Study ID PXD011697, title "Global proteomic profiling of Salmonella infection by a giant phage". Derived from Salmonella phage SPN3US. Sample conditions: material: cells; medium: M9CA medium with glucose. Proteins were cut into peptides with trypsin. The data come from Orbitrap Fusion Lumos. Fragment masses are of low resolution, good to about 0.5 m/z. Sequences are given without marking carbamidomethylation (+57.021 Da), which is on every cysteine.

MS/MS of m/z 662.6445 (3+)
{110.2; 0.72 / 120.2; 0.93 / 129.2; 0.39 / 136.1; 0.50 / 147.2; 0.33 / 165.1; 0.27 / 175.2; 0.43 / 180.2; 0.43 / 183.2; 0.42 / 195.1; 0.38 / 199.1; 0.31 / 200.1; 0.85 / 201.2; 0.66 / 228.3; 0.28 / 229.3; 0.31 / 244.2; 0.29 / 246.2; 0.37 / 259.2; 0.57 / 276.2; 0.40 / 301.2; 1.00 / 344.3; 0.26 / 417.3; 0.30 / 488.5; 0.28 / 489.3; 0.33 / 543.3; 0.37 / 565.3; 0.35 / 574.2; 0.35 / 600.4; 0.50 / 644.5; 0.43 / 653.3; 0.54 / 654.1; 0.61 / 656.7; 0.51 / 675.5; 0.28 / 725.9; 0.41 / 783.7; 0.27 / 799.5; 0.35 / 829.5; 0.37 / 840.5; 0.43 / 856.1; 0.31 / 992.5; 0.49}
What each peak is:
m/z 110.2: imm H
m/z 120.2: imm F
m/z 136.1: imm Y
m/z 175.2: y1
m/z 276.2: b2
m/z 488.5: y9-NH3^2 or b8-H2O^2
m/z 543.3: y5
m/z 565.3: y10^2
m/z 600.4: y6
m/z 656.7: precursor-H2O^3
m/z 675.5: y12^2
m/z 725.9: y13^2
m/z 799.5: y14^2
m/z 829.5: y8
m/z 856.1: y15^2
m/z 992.5: y9
Candidate: QM(+15.99)LFTGYHYNDGPTAVR
Confidence in the match: 0.98
Competing matches: none close
Chemical formula: C88H128N24O27S; Matched intensity: 41%; Backbone bonds with an ion: 10 of 16; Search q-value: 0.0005